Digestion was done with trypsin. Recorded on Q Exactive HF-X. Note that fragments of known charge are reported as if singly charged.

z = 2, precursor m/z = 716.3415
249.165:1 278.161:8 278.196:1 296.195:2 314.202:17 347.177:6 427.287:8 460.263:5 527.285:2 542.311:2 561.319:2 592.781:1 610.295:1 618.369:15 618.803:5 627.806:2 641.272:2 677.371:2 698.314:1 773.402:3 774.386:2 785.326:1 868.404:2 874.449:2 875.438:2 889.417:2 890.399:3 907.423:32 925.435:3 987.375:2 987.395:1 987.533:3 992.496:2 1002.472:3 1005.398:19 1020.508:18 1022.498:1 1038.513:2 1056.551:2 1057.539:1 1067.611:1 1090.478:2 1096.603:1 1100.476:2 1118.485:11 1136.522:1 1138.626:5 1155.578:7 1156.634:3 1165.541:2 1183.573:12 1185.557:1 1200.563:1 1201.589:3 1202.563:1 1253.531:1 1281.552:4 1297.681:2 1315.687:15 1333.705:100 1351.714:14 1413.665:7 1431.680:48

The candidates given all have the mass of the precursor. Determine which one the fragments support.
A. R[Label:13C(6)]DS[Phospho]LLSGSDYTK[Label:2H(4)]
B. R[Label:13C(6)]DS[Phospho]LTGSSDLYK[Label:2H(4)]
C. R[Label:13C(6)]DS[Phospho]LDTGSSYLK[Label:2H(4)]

The answer is B. Matched fragment ions of the b and y series: 5 for A, 11 for B and 7 for C.

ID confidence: firm
Peak assignments: 1431.680: precursor | 907.423: b9-H3PO4 | 1005.398: b9 | 1020.508: b10-H3PO4 | 314.202: y2 | 1183.573: b11-H3PO4 | 1118.485: b10 | 278.161: b2 | 427.287: y3 | 347.177: b3-H3PO4 | 460.263: b4-H3PO4 | 1281.552: b11 | 987.533: y9 | 773.402: y7 | 874.449: y8 | 1090.478: a10 | 542.311: y4 | 875.438: y8 M+1 | 641.272: b11 2+ | 1056.551: y10-H3PO4 | 1100.476: b10-H2O | 296.195: y2-H2O | 987.395: b9-H2O | 1057.539: y10-H3PO4 M+1 | 1136.522: y10-H2O | 785.326: b7-H2O